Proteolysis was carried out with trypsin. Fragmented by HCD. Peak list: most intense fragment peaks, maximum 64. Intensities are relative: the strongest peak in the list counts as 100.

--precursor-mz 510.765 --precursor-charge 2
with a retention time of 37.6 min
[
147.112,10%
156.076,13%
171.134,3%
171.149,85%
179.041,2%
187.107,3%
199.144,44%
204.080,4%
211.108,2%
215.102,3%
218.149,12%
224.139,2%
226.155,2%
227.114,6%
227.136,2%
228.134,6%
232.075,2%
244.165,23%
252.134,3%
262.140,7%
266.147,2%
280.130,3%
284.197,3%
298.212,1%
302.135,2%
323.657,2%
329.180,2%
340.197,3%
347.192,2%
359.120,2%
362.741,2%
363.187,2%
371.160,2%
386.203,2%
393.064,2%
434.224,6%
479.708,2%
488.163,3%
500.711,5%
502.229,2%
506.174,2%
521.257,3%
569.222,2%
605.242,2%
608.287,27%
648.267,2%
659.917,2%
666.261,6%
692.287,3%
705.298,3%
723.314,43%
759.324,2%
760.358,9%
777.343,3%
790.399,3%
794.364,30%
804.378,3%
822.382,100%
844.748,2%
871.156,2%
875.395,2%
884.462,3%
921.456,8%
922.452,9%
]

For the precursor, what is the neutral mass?
Neutral mass = 2 × (m/z − 1.00728) = 1019.515 Da.

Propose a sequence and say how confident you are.
VVVDSSSEAK (confidence 99%)

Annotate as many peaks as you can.
  147.112 y1
  171.149 a2
  187.107 int(VD-CO)
  199.144 b2
  215.102 int(VD)
  218.149 y2
  298.212 b3
  302.135 int(VDS)
  329.180 y3-H2O
  347.192 y3
  434.224 y4
  521.257 y5
  608.287 y6
  705.298 y7-H2O
  723.314 y7
  804.378 y8-H2O
  822.382 y8
  921.456 y9
  922.452 y9 M+1

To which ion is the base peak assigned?
m/z: 822.382 | Ion: y8 | Description: the last 8 residues (VDSSSEAK), charge 1+

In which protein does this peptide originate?
Outer membrane protein beta-barrel domain-containing protein (Bd3017, Q6MIX8, Bdellovibrio bacteriovorus), residues 103 to 112.

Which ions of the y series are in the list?
y1, y2, y3, y4, y5, y6, y7, y8 and y9.